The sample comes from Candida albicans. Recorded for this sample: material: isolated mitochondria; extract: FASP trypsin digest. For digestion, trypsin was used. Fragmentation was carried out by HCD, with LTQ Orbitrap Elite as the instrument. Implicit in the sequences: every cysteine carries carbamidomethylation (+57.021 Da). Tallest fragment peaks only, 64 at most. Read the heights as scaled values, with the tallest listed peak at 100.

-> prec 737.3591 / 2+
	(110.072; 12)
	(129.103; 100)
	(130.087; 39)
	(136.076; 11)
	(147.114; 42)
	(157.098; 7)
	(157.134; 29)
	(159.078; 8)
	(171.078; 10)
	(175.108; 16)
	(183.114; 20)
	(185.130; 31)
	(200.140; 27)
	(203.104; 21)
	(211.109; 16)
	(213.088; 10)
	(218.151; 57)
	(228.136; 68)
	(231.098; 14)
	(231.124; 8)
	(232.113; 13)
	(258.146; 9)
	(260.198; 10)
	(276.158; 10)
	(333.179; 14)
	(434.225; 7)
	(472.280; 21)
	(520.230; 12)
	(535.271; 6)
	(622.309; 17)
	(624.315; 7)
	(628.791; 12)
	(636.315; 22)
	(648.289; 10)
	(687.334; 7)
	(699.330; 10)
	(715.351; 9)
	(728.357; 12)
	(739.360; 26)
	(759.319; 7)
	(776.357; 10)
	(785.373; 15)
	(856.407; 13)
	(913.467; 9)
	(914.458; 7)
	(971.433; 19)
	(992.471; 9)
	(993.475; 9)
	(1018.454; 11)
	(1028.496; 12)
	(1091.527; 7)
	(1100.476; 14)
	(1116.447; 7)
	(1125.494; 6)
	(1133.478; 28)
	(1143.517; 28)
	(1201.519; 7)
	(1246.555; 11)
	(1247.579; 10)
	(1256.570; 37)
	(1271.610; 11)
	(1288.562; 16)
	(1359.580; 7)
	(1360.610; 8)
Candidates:
- TTKDDTISASVDAK + a sodium ion in place of a proton (+21.982 Da) (site open) | 90%
Organism: Candida albicans | Neutral mass: 1472.704 Da
Interpreted peaks:
129.103,y1-H2O+
218.151,y2+
147.114,y1+
130.087,y1-NH3+
1256.570,b12+
1143.517,y11+
200.140,y2-H2O+
636.315,y12++
203.104,b2+
175.108,a2+
728.357,p-H2O++
628.791,b12++
1028.496,y10+
1271.610,y12+
699.330,y7+
258.146,internal-ASV
913.467,y9+